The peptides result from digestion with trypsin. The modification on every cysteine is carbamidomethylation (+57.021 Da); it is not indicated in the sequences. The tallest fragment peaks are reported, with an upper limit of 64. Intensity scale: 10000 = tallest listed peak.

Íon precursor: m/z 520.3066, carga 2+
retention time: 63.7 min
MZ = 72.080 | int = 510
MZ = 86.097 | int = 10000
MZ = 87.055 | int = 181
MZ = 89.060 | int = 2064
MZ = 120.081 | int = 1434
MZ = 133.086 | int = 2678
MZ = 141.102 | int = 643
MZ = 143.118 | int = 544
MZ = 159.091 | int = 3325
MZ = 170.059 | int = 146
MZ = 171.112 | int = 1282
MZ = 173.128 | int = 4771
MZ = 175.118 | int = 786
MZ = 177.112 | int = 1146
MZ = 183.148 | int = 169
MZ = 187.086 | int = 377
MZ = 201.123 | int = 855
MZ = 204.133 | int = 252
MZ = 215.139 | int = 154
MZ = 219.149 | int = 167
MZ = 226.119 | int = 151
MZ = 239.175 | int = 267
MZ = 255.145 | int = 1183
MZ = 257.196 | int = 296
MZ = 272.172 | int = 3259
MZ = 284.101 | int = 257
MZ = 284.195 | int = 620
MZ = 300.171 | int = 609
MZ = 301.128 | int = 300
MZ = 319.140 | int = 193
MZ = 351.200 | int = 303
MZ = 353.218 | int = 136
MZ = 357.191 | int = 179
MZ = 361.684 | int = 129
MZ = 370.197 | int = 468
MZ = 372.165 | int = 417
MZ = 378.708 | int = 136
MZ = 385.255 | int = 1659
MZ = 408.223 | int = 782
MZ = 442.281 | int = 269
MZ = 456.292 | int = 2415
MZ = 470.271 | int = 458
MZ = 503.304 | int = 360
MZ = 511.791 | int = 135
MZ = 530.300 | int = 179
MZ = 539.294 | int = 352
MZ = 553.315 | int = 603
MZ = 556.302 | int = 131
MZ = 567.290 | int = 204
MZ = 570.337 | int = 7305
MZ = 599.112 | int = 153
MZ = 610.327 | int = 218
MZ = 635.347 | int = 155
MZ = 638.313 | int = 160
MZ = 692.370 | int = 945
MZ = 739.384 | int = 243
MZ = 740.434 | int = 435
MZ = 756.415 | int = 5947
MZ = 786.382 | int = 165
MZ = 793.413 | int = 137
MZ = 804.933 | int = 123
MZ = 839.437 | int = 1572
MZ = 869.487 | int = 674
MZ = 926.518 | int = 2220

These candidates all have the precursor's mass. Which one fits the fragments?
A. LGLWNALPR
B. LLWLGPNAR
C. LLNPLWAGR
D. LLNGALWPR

Option A, LGLWNALPR. Matched b and y ions per candidate: 12 for A, 2 for B, 2 for C and 3 for D.

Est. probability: 99%
Annotation: 86.097 is Imm-L/I | 87.055 is Imm-N | 143.118 is a2+ | 159.091 is Imm-W | 171.112 is b2+ | 175.118 is y1+ | 255.145 is y2-NH3+ | 272.172 is y2+ | 284.195 is b3+ | 300.171 is int. LW | 301.128 is int. WN | 357.191 is int. GLW | 370.197 is y6-NH3++ | 372.165 is int. WNA | 378.708 is y6++ | 385.255 is y3+ | 442.281 is a4+ | 456.292 is y4+ | 470.271 is b4+ | 511.791 is prec-NH3++ | 553.315 is y5-NH3+ | 567.290 is b5-NH3+ | 570.337 is y5+ | 739.384 is y6-NH3+ | 756.415 is y6+ | 869.487 is y7+ | 926.518 is y8+